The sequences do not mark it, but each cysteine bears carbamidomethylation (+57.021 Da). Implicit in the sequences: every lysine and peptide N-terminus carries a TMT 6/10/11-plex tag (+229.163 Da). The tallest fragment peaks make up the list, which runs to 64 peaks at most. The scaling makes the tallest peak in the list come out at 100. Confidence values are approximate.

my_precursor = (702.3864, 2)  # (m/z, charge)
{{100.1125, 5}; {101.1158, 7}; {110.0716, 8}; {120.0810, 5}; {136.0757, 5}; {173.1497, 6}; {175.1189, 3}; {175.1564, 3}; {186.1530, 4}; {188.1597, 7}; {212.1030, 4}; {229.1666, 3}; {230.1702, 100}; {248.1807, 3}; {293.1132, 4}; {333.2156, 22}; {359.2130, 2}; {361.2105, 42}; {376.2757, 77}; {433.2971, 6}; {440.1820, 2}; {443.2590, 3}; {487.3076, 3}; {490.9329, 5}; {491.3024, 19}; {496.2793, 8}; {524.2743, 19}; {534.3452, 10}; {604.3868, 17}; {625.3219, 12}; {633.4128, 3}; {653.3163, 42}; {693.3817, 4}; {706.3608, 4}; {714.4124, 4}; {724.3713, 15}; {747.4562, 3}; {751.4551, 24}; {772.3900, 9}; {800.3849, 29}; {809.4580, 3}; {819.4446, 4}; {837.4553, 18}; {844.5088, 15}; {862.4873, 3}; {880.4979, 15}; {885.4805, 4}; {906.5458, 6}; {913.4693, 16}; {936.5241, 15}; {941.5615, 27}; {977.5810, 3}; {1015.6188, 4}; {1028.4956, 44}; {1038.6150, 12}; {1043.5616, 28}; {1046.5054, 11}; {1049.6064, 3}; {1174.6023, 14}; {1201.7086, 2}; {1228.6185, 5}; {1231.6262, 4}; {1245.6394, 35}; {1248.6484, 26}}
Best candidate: MYEFLDK
Posterior probability: 99%
Modifications: only the fixed ones; Formula: C60[13C]8H104N10[15N]2O17S; Monoisotopic mass: 1402.7572 Da; Intensity explained: 63%; Backbone bonds with an ion: 6 of 6; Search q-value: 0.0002; Source protein: Large ribosomal subunit protein uL5 (rplE, Q99S33); Species: Staphylococcus aureus; Order not fixed by the main ion series: none
Marked peaks:
{{100.1125, 5} (n/a); {101.1158, 7} (n/a); {110.0716, 8} (n/a); {120.0810, 5} (immonium F); {136.0757, 5} (immonium Y); {173.1497, 6} (n/a); {175.1189, 3} (n/a); {175.1564, 3} (n/a); {186.1530, 4} (n/a); {188.1597, 7} (n/a); {212.1030, 4} (n/a); {229.1666, 3} (n/a); {230.1702, 100} (tag ion); {248.1807, 3} (n/a); {293.1132, 4} (YE internal); {333.2156, 22} (a1); {359.2130, 2} (n/a); {361.2105, 42} (b1); {376.2757, 77} (y1); {433.2971, 6} (n/a); {440.1820, 2} (YEF internal); {443.2590, 3} (n/a); {487.3076, 3} (n/a); {490.9329, 5} (n/a); {491.3024, 19} (y2); {496.2793, 8} (a2); {524.2743, 19} (b2); {534.3452, 10} (n/a); {604.3868, 17} (y3); {625.3219, 12} (a3); {633.4128, 3} (n/a); {653.3163, 42} (b3); {693.3817, 4} (precursor-H2O²⁺); {706.3608, 4} (n/a); {714.4124, 4} (n/a); {724.3713, 15} (n/a); {747.4562, 3} (n/a); {751.4551, 24} (y4); {772.3900, 9} (a4); {800.3849, 29} (b4); {809.4580, 3} (n/a); {819.4446, 4} (n/a); {837.4553, 18} (n/a); {844.5088, 15} (n/a); {862.4873, 3} (y5-H2O); {880.4979, 15} (y5); {885.4805, 4} (n/a); {906.5458, 6} (n/a); {913.4693, 16} (b5); {936.5241, 15} (n/a); {941.5615, 27} (n/a); {977.5810, 3} (n/a); {1015.6188, 4} (n/a); {1028.4956, 44} (b6); {1038.6150, 12} (n/a); {1043.5616, 28} (y6); {1046.5054, 11} (n/a); {1049.6064, 3} (n/a); {1174.6023, 14} (n/a); {1201.7086, 2} (n/a); {1228.6185, 5} (n/a); {1231.6262, 4} (n/a); {1245.6394, 35} (n/a); {1248.6484, 26} (n/a)}

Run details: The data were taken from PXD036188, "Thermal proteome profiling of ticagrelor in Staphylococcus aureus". The sample was obtained from Staphylococcus aureus. Experimental condition: tmt mix: ticagrelor doses and temperatures (2D thermal proteome profiling). Proteolytic enzyme: trypsin. What were the spectra measured on? Q Exactive.